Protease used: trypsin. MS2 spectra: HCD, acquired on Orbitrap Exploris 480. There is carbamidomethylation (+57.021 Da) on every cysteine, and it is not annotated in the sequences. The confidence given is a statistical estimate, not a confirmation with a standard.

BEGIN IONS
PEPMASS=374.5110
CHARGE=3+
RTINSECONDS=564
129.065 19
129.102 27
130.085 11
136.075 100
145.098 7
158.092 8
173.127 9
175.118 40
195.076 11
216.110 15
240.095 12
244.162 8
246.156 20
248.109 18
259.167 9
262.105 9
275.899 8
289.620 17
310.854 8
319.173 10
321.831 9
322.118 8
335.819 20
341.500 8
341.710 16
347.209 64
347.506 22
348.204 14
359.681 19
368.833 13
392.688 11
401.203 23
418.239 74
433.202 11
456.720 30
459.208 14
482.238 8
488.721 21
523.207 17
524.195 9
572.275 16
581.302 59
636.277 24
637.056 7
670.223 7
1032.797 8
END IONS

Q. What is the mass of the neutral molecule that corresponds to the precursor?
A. 1120.511 Da, i.e. (m/z − 1.00728) × 3.

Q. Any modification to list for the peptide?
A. Yep: oxidation on M3.

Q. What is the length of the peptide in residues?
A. The peptide has 9 residues.

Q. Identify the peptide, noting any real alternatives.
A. QQM[+15.9949]HYATAR
Match probability: 99%

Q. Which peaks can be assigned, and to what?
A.
* 175.118 = y1+
* 246.156 = y2+
* 347.209 = y3+
* 418.239 = y4+
* 581.302 = y5+
* 359.681 = y6++
* 433.202 = y7++
* 158.092 = y1-NH3+
* 401.203 = y7-CH4SO++
* 488.721 = y8-NH3++
* 240.095 = b2-NH3+
* 523.207 = b4-H2O+
* 524.195 = b4-NH3+
* 262.105 = b4-H2O++
* 368.833 = prec-NH3+++
* 136.075 = Imm-Y